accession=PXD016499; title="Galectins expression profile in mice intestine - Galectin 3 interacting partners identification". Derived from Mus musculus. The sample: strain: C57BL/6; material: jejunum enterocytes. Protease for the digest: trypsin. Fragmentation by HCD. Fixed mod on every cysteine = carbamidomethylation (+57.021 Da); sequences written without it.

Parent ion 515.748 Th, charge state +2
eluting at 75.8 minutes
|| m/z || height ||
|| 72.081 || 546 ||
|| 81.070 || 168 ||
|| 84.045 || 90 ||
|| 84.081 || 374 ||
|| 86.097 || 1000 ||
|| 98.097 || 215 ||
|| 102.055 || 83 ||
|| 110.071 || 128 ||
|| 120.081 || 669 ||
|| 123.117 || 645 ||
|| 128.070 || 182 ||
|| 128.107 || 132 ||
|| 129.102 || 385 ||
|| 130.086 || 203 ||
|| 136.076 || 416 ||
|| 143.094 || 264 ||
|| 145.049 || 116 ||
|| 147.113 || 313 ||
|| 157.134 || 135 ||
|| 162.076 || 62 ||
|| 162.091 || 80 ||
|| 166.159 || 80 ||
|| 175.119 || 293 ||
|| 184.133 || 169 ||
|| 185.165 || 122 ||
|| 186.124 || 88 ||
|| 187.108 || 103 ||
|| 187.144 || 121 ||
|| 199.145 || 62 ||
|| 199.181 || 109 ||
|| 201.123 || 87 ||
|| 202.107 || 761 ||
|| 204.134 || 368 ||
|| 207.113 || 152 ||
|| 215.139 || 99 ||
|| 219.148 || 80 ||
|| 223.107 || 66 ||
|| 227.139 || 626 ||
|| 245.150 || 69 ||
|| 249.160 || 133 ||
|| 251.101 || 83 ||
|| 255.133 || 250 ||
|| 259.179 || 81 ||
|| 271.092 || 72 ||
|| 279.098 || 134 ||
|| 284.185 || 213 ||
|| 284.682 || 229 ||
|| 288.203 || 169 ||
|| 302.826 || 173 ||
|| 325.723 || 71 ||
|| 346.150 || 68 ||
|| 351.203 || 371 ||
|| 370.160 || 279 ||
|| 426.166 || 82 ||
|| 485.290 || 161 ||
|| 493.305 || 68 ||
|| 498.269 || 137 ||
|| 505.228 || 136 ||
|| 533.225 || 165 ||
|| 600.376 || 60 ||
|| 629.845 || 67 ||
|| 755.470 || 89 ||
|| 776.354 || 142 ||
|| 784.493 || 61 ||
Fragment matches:
147.11	y1+
204.13	y2+
351.20	y3+
498.27	y4+
776.35	y6+
255.13	b2+
370.16	b3+
533.23	b4+
129.10	y1-H2O+
130.09	y1-NH3+
186.12	y2-H2O+
187.11	y2-NH3+
98.10	a1+
227.14	a2+
505.23	a4+
426.17	int. DYF
72.08	immonium V
84.05	immonium E-H2O
84.08	immonium K-NH3
102.06	immonium E
120.08	immonium F
136.08	immonium Y
Top candidate: [+26.0157]-VEDYFFGK, probability 0.90
Calculated monoisotopic mass: 1029.4807 Da | Cleavages seen: 6 of 7 | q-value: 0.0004